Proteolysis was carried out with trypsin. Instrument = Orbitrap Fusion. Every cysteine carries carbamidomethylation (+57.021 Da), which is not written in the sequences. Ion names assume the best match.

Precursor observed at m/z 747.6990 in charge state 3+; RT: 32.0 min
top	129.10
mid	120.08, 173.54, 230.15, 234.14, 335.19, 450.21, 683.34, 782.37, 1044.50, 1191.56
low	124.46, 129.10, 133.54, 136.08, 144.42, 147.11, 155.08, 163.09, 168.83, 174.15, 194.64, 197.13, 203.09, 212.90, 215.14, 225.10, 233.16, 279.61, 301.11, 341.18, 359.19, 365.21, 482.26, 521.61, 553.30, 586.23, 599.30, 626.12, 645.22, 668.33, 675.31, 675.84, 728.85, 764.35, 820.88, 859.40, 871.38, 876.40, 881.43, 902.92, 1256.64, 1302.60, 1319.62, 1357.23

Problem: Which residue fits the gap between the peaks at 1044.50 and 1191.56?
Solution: The spacing of 147.06 matches phenylalanine (F), whose residue mass is 147.07.

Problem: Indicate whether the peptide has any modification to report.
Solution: Negative.

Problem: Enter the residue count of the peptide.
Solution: The peptide is 19 residues long.

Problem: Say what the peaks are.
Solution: imm F = 120.08, y1-H2O = 129.10, imm Y = 136.08, y1 = 147.11, SH internal = 225.10, b2 = 230.15, y2 = 234.14, NDA internal = 301.11, y3 = 335.19, b3-H2O = 341.18, b3 = 359.19, PSHQ internal = 450.21, y4 = 482.26, y5 = 553.30, b10²⁺ = 599.30, y6 = 668.33, y12²⁺ = 728.85, y7-H2O = 764.35, y7 = 782.37, y14²⁺ = 820.88, y15-H2O²⁺ = 876.40, y8 = 881.43, y9 = 1044.50, y10 = 1191.56, y11-NH3 = 1302.60, y11 = 1319.62

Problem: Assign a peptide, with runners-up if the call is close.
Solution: TKEIEPSHQFYVNDAFTSK
Confidence in the match: confident, 99%

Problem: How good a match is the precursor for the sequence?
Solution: The theoretical m/z is 747.6989, which gives an error of +0.1 ppm.

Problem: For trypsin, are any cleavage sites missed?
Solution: 1, C-terminal to K2.

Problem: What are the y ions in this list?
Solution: y1, y2, y3, y4, y5, y6, y7, y8, y9, y10, y11, y12 and y14.

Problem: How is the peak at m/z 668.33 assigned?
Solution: m/z 668.33, ion y6, the last 6 residues (DAFTSK), charge 1+.